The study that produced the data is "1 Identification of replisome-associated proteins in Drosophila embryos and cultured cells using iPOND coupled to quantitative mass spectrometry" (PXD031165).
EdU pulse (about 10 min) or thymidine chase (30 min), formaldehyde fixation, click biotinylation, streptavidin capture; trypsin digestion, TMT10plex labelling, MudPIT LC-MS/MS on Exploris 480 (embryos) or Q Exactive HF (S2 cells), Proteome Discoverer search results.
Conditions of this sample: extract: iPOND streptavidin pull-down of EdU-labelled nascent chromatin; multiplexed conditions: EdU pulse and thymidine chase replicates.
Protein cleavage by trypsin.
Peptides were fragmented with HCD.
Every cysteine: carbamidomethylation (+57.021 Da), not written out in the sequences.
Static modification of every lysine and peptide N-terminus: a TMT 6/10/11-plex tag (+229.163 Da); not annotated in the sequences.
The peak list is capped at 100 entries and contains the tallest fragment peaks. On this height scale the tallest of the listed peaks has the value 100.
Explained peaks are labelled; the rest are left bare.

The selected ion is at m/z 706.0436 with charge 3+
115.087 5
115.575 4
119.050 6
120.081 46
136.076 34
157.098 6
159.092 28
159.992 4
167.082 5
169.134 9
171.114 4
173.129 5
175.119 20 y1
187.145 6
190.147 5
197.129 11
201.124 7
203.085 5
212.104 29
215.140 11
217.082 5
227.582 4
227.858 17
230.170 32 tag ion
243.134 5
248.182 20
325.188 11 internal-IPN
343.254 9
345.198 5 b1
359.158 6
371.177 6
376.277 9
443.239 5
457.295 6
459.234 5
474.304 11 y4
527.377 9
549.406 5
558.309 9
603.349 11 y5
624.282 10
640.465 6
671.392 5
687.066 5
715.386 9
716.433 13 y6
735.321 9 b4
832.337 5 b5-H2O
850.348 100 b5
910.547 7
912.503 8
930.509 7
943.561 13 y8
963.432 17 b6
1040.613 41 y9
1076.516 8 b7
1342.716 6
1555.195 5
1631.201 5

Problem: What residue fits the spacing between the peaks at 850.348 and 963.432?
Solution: The gap comes to 113.084. The residue that fits is leucine or isoleucine (L/I), residue mass 113.084.

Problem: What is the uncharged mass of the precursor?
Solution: Evaluating 3 × (m/z − 1.00728) gives 2115.109 Da.

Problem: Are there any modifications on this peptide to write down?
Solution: No, there is none to report.

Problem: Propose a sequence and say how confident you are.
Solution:
* DCETDIIPNILESIVR (0.99)

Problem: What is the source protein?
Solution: Mitochondrial import inner membrane translocase subunit TIM44 (CG11779-RA, H5V8E8), residues 346 to 361; the same sequence is also encoded elsewhere (other genes: 3).

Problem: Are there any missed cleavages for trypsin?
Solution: Count: 0.